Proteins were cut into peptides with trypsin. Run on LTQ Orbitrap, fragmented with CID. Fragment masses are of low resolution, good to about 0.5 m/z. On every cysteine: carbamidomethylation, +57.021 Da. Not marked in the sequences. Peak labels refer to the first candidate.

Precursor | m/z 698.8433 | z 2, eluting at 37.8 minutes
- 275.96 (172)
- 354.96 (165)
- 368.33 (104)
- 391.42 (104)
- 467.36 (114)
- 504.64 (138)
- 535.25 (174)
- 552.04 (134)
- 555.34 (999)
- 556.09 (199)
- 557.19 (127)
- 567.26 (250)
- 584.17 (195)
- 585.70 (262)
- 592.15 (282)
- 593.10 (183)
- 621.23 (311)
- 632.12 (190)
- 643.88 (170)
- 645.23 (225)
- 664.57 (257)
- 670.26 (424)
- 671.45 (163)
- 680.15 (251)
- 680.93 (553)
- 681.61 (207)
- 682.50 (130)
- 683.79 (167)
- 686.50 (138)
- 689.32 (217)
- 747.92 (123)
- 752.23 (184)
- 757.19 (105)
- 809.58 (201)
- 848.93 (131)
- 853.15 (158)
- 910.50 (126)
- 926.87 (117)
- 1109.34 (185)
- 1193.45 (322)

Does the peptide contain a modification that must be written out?
No reportable modification.

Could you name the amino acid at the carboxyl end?
Lysine, written K.

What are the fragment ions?
y5 = 535.25, y10++ = 555.34, y6 = 592.15, y11++ = 621.23, b6 = 645.23, y7 = 752.23, y10 = 1109.34, b11 = 1193.45

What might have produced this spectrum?
VGMPFICGPYAGK, probability 99%

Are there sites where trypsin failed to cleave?
Missed cleavages: none.

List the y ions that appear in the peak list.
y5, y6, y7, y10 and y11.

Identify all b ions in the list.
b6 and b11.

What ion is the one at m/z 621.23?
The peak at m/z 621.23 comes from y11++, that is, the last 11 residues (MPFICGPYAGK), charge 2+.